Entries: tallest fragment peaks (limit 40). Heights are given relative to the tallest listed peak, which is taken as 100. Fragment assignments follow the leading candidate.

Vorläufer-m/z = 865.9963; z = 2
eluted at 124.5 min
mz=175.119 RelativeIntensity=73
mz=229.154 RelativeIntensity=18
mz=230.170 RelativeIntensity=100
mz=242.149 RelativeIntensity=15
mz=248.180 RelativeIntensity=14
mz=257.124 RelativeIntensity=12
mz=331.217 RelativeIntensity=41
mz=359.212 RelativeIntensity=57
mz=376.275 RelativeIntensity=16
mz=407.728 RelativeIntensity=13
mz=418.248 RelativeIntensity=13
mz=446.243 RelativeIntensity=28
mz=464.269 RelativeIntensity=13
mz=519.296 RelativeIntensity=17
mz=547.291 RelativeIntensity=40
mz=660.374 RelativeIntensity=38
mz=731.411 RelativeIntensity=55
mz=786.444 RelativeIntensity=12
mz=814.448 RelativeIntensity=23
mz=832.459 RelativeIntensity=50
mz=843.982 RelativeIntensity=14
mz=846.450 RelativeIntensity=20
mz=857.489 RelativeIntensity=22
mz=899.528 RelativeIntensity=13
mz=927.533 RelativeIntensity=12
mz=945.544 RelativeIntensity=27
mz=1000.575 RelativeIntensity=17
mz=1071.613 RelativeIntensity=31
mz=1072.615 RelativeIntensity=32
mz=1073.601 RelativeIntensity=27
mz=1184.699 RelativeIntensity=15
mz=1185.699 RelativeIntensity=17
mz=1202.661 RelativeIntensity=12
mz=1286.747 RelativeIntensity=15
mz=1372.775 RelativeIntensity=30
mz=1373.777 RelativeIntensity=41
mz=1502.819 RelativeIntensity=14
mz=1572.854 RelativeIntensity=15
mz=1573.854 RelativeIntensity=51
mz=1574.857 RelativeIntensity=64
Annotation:
- y1, 175.119
- y6, 786.444
- y7, 899.528
- y8, 1000.575
- y9, 1071.613
- y10, 1184.699
- y12, 1372.775
- b1, 359.212
- b2, 446.243
- b3, 547.291
- b4, 660.374
- b5, 731.411
- b6, 832.459
- b7, 945.544
- b8, 1073.601
- b6-H2O, 814.448
- b7-H2O, 927.533
- a1, 331.217
- a2, 418.248
- a3, 519.296
- LQ internal, 242.149
- QQ internal, 257.124
- cleaved tag, 230.170
- y9 13C, 1072.615
- y10 13C, 1185.699
- y12 13C, 1373.777
Assignment: [TMT6plex]-ESTLATLQQLLER
Confidence in the match: 0.99
Modifications: a TMT 6/10/11-plex tag on the N-terminus
Calculated mass: 1729.9777 Da
Mass error: +0.2 ppm
Share of listed intensity explained: 74%
Bonds covered: 9 of 12
Source protein: Holocarboxylase synthetase, isoform C (Hcs, A0A0B4LGM5)
Taxon: Drosophila melanogaster
Order not fixed by the main ion series: Q9-E12

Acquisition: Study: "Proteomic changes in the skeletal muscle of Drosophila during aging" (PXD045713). Sample: Drosophila melanogaster. Experimental condition: run type: fraction series; strain: w1118; material: thorax (skeletal muscle), male; mixed conditions: age 1 week and 8 weeks; fraction: 2. The protein sample was treated with trypsin for digestion. The spectra come from Orbitrap Fusion, and fragmentation was by HCD.